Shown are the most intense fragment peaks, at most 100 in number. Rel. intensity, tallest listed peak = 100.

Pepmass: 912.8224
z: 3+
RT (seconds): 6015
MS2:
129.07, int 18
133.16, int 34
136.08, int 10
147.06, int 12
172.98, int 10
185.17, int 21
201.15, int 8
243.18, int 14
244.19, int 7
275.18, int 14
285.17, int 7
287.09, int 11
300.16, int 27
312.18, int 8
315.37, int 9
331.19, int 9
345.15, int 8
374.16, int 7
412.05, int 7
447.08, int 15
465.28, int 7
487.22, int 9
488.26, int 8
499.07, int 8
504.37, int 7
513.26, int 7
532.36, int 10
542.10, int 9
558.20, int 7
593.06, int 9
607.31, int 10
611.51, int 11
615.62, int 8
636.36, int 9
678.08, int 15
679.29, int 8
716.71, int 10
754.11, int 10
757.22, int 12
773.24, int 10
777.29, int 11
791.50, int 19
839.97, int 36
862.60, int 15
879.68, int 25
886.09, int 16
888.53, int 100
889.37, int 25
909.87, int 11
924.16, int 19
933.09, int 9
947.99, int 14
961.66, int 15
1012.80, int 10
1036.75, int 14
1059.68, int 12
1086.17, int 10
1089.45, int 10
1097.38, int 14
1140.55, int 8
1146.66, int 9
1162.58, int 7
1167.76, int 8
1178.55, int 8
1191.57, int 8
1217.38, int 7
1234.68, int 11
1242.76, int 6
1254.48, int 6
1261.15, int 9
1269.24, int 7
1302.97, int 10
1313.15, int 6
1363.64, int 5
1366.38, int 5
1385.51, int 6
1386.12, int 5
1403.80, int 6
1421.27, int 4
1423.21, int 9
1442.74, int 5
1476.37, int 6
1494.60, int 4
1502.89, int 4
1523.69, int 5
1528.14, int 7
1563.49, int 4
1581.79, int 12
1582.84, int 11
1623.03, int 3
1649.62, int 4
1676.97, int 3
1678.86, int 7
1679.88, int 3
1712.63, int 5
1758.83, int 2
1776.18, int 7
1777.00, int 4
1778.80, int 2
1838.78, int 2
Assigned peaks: y1+ (147.06), y2+ (275.18), y3+ (374.16), y4+ (487.22), y7+ (773.24), y11+ (1242.76), y14+ (1581.79), y14++ (791.50), y15+ (1678.86), y15++ (839.97), y16++ (888.53), y17++ (924.16), y20++ (1089.45), y21++ (1162.58), b2+ (185.17), b3+ (300.16), b9+ (961.66), b14+ (1494.60), y1-H2O+ (129.07), y16-H2O++ (879.68), y19-H2O++ (1036.75), b13-H2O+ (1363.64), a5+ (532.36), y14+ M+1 (1582.84), y15+ M+1 (1679.88)
Top hit: ALDLFSENAPPPEINEILNGDIVKK
P(correct): 0.99
PTMs: none
Monoisotopic mass: 2735.4382 Da
Precursor error: +2.6 ppm
Matched intensity: 39%

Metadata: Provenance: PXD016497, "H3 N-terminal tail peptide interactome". Organism(s): Xenopus laevis. The study asks why the histone variant H3.3, and in particular its serine 31, is required for Xenopus gastrulation. Biotinylated H3.3 N-terminal tail peptides (wild type, S31A, phospho-mimic S31D) were used as baits in pull-downs from interphase or mitotic Xenopus egg extracts to identify proteins attracted or repelled by the S31 change. Sample conditions: material: egg extract; extract: biotinylated H3.3 N-terminal tail peptide pull-down, streptavidin beads. Proteolysis was carried out with trypsin. Mass spectrometer Orbitrap Fusion, fragmentation HCD. The fragment scans are low resolution (about ±0.5 m/z).